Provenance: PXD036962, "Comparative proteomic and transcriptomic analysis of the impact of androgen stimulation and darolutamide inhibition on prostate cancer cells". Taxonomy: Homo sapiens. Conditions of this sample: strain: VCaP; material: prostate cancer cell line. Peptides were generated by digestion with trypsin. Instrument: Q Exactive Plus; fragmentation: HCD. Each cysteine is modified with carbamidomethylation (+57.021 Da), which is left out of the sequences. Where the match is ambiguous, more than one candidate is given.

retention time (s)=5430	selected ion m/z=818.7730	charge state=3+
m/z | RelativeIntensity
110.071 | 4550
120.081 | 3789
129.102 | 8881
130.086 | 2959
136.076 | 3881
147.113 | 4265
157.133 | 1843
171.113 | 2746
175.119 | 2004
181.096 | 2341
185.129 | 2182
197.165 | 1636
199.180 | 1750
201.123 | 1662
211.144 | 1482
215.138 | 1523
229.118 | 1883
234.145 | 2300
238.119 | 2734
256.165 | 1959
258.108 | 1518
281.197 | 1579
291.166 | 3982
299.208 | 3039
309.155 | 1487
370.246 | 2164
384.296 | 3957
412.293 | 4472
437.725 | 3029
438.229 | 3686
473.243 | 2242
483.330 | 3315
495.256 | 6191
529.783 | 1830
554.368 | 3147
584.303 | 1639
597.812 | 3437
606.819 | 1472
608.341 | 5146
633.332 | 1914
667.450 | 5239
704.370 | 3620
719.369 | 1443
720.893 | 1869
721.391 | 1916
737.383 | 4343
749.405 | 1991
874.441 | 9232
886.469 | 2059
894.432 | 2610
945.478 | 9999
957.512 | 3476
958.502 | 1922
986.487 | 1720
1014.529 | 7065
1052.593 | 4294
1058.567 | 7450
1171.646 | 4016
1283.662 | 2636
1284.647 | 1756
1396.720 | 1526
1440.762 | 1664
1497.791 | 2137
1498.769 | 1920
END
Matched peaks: -
Proposed peptide: no confident match